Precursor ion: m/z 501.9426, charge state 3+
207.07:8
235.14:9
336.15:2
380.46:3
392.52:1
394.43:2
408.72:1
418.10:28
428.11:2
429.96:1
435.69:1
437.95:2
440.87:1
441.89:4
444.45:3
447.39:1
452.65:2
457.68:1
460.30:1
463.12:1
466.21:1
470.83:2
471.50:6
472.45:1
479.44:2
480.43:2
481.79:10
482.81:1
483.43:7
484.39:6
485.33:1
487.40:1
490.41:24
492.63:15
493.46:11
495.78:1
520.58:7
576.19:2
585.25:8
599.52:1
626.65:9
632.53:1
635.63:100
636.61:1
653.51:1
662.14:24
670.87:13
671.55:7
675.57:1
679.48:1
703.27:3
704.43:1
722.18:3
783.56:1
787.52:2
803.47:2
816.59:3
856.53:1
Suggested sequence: YATENAALAQPVKK (0.99)
Molecular formula: C67H110N18O21 | Calculated mass: 1502.8093 Da | Error: -2.2 ppm
Annotated peaks:
  471.50 y4
  520.58 y10^2+
  585.25 y11^2+
  635.63 y12^2+
  235.14 b2
  418.10 b8^2+
  626.65 y12-18^2+
  662.14 y13-18^2+
  816.59 b8-18
  444.45 b9-18^2+
  207.07 a2
  472.45 y4 M+1

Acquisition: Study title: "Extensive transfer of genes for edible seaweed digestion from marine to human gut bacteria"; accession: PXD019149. Taxon: Bacteroides thetaiotaomicron. Conditions of this sample: strain: 3731. The sample was digested using trypsin. Spectra were acquired by CID fragmentation; the instrument was LTQ Orbitrap Classic. MS2 resolution: low (0.5 m/z tolerance).